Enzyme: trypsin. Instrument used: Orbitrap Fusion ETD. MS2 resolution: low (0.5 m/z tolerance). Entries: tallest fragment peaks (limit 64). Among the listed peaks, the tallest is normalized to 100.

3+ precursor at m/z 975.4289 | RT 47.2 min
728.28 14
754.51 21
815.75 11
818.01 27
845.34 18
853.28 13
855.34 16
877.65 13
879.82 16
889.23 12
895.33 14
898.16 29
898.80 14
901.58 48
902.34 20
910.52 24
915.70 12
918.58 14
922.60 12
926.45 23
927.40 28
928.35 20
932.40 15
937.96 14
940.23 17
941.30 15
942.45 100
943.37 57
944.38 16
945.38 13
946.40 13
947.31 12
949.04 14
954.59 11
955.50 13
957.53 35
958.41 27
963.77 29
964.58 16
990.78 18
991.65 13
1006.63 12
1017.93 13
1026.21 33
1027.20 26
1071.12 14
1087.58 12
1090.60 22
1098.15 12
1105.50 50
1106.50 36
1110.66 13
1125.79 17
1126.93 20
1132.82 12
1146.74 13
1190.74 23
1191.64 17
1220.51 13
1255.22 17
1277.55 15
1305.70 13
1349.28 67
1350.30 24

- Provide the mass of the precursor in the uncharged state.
  Mass (neutral) 2923.265 Da, computed as (m/z − 1.00728) × 3.

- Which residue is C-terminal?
  Lysine [K].

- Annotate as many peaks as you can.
  845.34 [y7], 942.45 [y8], 1105.50 [y9], 1220.51 [y10], 1277.55 [y11], 818.01 [y14++], 898.16 [y15++], 1026.21 [y17++], 1090.60 [y18++], 1190.74 [y20++], 1255.22 [y21++], 1305.70 [y22++], 1349.28 [y23++], 910.52 [b16++], 855.34 [b8-H2O], 926.45 [b9-H2O], 901.58 [b16-H2O++], 943.37 [y8 13C], 1106.50 [y9 13C]

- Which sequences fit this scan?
  QVSTEEAQAWC[Carbamidomethyl]KDNGDYPYFETSAK
Posterior probability: 99%

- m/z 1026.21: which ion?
  Identity of m/z 1026.21: y17++ - the last 17 residues (AWCKDNGDYPYFETSAK), charge 2+.